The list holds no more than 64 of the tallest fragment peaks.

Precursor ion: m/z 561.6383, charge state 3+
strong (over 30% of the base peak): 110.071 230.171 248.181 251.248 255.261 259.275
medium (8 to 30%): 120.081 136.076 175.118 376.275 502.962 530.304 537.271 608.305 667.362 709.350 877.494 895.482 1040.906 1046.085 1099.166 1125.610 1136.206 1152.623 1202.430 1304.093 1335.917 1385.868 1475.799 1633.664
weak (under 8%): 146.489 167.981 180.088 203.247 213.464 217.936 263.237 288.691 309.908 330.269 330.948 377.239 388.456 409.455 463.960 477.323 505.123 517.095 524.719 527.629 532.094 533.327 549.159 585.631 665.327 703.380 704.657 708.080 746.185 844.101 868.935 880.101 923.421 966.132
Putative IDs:
- [TMT6plex]-FC[Carbamidomethyl]ATPPIHGNLAR (firm)
PTMs: a TMT 6/10/11-plex tag on the N-terminus and carbamidomethylation on C2
Mass error: +0.3 ppm
Bonds covered: 8 of 12
Protein: Sorbitol dehydrogenase (MGAL_10B043814, A0A8B6C0Z1)
Taxon: Mytilus galloprovincialis
Precursor neutral mass: 1681.893 Da
Assigned peaks: 175.118 y1, 530.304 y5, 667.362 y6, 877.494 y8, 377.239 b1, 537.271 b2, 608.305 b3, 709.350 b4, 110.071 imm(H), 120.081 imm(F), 230.171 cleaved tag

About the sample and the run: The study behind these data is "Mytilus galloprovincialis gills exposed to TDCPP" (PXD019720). Biological source: Mytilus galloprovincialis. Recorded for this sample: run type: fraction series; material: gills; mixed conditions: control, solvent control (acetone) and TDCPP 10 µg/L at 7 and 28 days; extract: high pH reversed-phase peptide fraction; fraction: fraction 8. Digest: trypsin. Which instrument? LTQ Orbitrap Elite.